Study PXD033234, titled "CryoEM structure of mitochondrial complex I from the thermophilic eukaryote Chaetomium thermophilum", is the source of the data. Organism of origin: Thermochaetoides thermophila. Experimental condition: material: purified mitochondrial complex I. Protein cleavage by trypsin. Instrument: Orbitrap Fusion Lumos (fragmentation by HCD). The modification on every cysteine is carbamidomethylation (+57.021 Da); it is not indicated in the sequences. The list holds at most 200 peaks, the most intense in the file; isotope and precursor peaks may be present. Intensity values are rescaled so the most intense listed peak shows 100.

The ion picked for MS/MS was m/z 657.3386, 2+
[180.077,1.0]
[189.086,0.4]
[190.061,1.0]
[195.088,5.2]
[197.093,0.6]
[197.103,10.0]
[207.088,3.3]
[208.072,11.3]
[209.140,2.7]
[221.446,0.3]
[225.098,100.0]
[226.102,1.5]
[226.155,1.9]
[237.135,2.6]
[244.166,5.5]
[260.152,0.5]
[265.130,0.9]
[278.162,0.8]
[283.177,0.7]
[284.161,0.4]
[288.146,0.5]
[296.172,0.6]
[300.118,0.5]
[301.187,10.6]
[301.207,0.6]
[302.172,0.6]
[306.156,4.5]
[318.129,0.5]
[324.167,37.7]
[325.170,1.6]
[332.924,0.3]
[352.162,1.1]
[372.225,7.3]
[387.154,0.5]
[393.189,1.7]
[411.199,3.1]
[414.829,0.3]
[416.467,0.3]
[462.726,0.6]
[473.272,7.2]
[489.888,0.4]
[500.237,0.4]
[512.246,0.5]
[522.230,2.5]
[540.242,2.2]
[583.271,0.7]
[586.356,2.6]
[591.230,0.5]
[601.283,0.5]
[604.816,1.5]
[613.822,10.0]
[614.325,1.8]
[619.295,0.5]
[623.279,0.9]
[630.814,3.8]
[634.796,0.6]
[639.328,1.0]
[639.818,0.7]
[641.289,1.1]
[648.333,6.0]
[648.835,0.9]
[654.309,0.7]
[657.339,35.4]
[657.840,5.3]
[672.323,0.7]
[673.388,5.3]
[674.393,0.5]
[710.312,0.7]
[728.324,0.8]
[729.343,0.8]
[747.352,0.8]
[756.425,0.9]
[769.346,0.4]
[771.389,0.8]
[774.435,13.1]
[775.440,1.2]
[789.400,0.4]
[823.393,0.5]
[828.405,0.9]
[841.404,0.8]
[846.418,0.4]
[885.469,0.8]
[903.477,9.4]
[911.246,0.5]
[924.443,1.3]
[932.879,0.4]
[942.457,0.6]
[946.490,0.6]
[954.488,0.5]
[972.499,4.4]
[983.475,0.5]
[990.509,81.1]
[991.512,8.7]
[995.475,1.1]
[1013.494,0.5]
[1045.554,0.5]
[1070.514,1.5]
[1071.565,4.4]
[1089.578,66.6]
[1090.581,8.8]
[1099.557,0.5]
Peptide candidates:
- SHVSETSLTAGPK [near certain, 99%]
Modified residues: none
Molecular formula: C55H92N16O21
Precursor mass error: +0.3 ppm
Intensity explained: 92%
Backbone bonds with an ion: 11 of 12
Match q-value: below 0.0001
Protein: Uncharacterized protein (CTHT_0054260, G0SBP0)
Residues: 1291-1303
Protein's organism: Chaetomium thermophilum
Measured neutral mass: 1312.663 Da
Residues whose order the peaks leave open: P12-K13
Ion assignments: 189.086 TS internal, 197.103 a2, 207.088 b2-H2O, 209.140 HV-CO internal, 225.098 b2, 226.102 b2 M+1, 226.155 y2-H2O, 237.135 HV internal, 244.166 y2, 283.177 y3-H2O, 284.161 y3-NH3, 296.172 a3, 300.118 SET-H2O internal, 301.187 y3, 302.172 TSL internal, 306.156 b3-H2O, 318.129 SET internal, 324.167 b3, 325.170 b3 M+1, 372.225 y4, 393.189 b4-H2O, 411.199 b4, 462.726 b9-H2O^2, 473.272 y5, 512.246 a5, 522.230 b5-H2O, 540.242 b5, 586.356 y6, 604.816 y12-H2O^2, 613.822 y12^2, 614.325 y12^2 M+1, 623.279 b6-H2O, 641.289 b6, 648.333 parent-H2O^2, 648.835 parent-H2O^2 M+1, 657.339 parent^2, 657.840 parent^2 M+1, 673.388 y7, 674.393 y7 M+1, 710.312 b7-H2O, 728.324 b7, 756.425 y8-H2O, 774.435 y8, 775.440 y8 M+1, 823.393 b8-H2O, 841.404 b8, 885.469 y9-H2O, 903.477 y9, 924.443 b9-H2O, 942.457 b9, 972.499 y10-H2O, 990.509 y10, 991.512 y10 M+1, 995.475 b10-H2O, 1013.494 b10, 1070.514 b11, 1071.565 y11-H2O, 1089.578 y11, 1090.581 y11 M+1